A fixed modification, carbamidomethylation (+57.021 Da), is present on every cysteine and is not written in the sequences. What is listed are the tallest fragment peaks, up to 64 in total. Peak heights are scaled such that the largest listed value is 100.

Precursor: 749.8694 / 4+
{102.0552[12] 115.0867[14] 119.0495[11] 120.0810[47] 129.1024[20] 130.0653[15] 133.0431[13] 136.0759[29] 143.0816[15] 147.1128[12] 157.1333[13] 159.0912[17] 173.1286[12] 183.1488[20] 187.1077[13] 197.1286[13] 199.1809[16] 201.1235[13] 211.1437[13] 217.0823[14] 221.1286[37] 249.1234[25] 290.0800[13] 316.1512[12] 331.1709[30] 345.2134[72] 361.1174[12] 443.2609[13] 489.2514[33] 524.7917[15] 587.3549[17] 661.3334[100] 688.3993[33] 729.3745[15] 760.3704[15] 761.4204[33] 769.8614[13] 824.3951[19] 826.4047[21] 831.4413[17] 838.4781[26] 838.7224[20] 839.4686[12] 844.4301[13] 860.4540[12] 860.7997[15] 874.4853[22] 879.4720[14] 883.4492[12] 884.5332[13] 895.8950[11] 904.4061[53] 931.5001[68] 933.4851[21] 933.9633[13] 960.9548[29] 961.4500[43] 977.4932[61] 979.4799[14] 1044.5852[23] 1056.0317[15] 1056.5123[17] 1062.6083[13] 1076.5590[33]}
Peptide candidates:
1) TFKDLGVTDVLCEACDQ[+0.9840]LGWTKPTKI | 60%
Peak identities: 102.0552 is Imm-E, 120.0810 is Imm-F, 133.0431 is Imm-C(cam), 159.0912 is Imm-W, 221.1286 is a2, 249.1234 is b2, 316.1512 is internal-VTD, 361.1174 is internal-CEA, 489.2514 is b9++, 761.4204 is b7, 824.3951 is y14++, 895.8950 is y15-NH3++, 904.4061 is y15++, 960.9548 is y16++, 961.4500 is y16++ iso1, 977.4932 is b9, 1076.5590 is b10

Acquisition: The sample derives from Homo sapiens. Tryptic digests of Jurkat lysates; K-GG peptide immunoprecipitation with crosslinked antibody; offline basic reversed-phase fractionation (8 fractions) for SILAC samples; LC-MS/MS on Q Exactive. Sample details: strain: Jurkat; extract: K-GG peptide immunoprecipitation; method: SILAC triple labelling (light/medium/heavy), basic reversed-phase fractionation; fraction: basic reversed-phase fraction 4. Note that fragmentation was by HCD.